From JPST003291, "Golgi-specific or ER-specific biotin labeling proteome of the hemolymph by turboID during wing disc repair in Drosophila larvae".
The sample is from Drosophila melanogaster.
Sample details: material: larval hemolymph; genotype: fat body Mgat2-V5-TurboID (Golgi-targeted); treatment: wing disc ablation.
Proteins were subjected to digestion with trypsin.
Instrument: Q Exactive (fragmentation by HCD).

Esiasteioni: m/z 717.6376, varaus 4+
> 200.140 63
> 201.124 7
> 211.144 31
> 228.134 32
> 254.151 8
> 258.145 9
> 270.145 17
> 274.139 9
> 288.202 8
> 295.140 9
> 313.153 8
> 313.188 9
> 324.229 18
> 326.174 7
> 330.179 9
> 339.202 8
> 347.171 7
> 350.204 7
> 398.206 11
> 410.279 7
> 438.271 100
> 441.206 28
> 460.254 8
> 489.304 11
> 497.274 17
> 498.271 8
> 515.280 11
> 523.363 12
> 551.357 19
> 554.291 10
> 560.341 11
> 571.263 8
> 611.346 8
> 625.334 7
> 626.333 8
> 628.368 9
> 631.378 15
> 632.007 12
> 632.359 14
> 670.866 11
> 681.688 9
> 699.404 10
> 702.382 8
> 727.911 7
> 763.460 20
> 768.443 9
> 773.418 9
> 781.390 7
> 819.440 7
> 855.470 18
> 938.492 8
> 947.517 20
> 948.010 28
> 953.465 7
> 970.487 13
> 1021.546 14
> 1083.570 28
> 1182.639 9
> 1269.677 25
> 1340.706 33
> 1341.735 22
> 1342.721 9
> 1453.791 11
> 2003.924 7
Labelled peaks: 489.30 [y4], 560.34 [y5 +A], 631.38 [y6 +A], 768.44 [y7 +H], 855.47 [y8 +S], 970.49 [y9 +D], 1083.57 [y10 +I], 1182.64 [y11 +V], 1269.68 [y12 +S], 1340.71 [y13 +A], 670.87 [y13++], 1453.79 [y14 +I], 947.52 [y18++], 632.01 [y18+++], 228.13 [b2 +NI], 515.28 [b5 +TSV], 628.37 [b6 +L], 699.40 [b7 +A], 258.15 [y2-NH3], 953.47 [y9-NH3], 626.33 [y12-H2O++], 938.49 [y18-H2O++], 398.21 [b4-H2O], 497.27 [b5-H2O], 611.35 [b6-NH3], 200.14 [a2], 295.14 [int(PSQ-H2O)], 313.15 [int(PSQ)], 313.19 [int(LAQ)], 347.17 [int(AQF)], 460.25 [int(LAQF)], 554.29 [int(PSQQI)], 625.33 [int(PSQQIA)]
Sequence: NITSVLAQFPSQQIASVIDSHAATLQK (firm)
Modified residues: none
Elemental formula: C126H207N35O41
Backbone bonds with an ion: 16 of 26
Species: Drosophila melanogaster
Neutral mass: 2866.521 Da